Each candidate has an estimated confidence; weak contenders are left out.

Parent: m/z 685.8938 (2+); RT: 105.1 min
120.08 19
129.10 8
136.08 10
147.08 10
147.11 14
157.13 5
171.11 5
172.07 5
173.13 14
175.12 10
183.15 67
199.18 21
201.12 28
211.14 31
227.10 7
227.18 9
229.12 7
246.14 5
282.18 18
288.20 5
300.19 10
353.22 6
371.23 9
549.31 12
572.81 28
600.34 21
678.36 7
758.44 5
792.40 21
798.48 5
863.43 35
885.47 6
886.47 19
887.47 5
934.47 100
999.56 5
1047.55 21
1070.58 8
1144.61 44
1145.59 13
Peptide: LLPIAANEFNLR
ID confidence: 0.99
PTMs: none | Theoretical neutral mass: 1369.7718 Da | Error: +0.9 ppm | Matched intensity: 67% | Bond coverage: 9 of 11 | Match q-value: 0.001 | Measured neutral mass: 1369.773 Da | Residues the ladder does not order: F9-N10
Labelled peaks: 175.12 [y1] | 288.20 [y2] | 549.31 [y4] | 678.36 [y5] | 792.40 [y6] | 863.43 [y7] | 934.47 [y8] | 1047.55 [y9] | 1144.61 [y10] | 572.81 [y10²⁺] | 227.18 [b2] | 199.18 [a2] | 183.15 [internal LP-CO] | 211.14 [internal LP] | 282.18 [internal PIA] | 353.22 [internal PIAA] | 120.08 [Imm-F]

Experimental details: Digest: trypsin. Fragmented by HCD.